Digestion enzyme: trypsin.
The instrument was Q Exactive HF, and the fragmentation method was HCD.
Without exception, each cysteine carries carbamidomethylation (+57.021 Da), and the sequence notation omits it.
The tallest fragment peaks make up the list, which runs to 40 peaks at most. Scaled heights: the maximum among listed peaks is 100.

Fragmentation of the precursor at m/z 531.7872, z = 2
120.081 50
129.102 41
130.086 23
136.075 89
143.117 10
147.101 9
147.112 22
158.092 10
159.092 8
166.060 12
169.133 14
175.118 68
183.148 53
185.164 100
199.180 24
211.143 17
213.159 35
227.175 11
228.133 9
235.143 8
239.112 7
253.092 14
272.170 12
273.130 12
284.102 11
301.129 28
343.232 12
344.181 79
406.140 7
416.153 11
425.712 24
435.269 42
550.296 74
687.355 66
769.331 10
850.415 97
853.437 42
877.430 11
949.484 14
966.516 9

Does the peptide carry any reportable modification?
No reportable modification.

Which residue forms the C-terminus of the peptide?
R = arginine.

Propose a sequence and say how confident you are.
LVYHDLFR
Estimated confidence: 99%

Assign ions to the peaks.
mz,ion
120.081,immonium F
136.075,immonium Y
158.092,y1-NH3
175.118,y1
185.164,a2
213.159,b2
253.092,int HD
301.129,int YH
344.181,y5²⁺
416.153,int YHD
425.712,y6²⁺
435.269,y3
550.296,y4
687.355,y5
850.415,y6
949.484,y7

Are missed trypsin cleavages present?
None were missed.

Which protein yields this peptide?
Elongator complex protein 5 (Elp5, Q99L85), residues 64 to 71.